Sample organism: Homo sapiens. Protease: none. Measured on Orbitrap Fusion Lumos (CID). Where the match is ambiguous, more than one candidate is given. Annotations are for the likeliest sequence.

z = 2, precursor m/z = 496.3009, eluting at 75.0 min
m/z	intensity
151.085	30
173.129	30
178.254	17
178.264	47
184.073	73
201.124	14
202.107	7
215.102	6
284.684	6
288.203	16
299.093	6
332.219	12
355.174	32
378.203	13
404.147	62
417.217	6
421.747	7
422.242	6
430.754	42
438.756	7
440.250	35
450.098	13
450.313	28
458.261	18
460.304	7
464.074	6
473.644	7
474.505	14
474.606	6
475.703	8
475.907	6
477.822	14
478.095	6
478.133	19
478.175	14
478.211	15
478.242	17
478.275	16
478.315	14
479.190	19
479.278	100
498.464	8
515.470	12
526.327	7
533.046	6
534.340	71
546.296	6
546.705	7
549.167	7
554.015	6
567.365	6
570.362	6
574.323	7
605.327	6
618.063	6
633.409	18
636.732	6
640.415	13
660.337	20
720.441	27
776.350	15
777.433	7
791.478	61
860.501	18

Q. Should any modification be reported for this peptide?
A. No, none.

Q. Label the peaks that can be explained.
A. [(173.129, "a2"), (201.124, "b2"), (288.203, "y2"), (421.747, "b8-H2O 2+"), (422.242, "b8-NH3 2+"), (430.754, "b8 2+"), (440.250, "b5-H2O"), (458.261, "b5"), (534.340, "y4"), (605.327, "b6"), (633.409, "y5"), (720.441, "y6"), (791.478, "y7"), (860.501, "b8")]

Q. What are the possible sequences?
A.
* SLASVFVRL	99%

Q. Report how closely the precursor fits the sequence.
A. We calculate m/z 496.3004, so the error is +1.0 ppm.

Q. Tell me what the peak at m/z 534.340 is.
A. You are looking at y4 at m/z 534.340, which corresponds to the last 4 residues (FVRL), charge 1+.